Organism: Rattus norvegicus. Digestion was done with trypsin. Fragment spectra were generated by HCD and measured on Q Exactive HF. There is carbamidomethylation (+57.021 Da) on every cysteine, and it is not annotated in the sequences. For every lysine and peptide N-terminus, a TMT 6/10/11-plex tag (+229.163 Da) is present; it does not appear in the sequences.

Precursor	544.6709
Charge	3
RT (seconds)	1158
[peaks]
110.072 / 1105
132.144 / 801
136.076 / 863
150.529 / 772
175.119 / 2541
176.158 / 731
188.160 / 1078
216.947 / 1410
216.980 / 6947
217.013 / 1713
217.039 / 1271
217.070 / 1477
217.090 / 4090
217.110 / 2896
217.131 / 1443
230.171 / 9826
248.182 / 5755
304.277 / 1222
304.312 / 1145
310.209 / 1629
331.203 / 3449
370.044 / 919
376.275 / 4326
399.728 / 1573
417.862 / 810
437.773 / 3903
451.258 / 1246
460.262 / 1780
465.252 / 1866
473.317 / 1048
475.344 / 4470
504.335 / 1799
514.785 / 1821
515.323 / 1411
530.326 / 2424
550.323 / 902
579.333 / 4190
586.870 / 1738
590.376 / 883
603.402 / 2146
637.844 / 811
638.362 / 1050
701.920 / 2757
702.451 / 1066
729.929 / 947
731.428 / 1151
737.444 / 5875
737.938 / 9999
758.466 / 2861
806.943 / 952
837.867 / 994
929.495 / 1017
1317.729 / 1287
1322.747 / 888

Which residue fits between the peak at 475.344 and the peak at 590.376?
A residue mass of 115.027, that of aspartate (D), matches the observed gap of 115.032.

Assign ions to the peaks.
376.28 (y1), 475.34 (y2), 590.38 (y3), 331.20 (y4^2), 758.47 (y5), 586.87 (y7^2), 460.26 (b2), 437.77 (b4^2), 579.33 (b7^2), 230.17 (whole tag)

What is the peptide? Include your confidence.
TEGKPADVK
Probability correct: 99%

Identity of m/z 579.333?
For m/z 579.333, the assignment is b7^2: the first 7 residues (TEGKPAD), charge 2+.

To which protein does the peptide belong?
Microtubule-associated protein 4 (Map4, Q5M7W5), residues 813 to 821.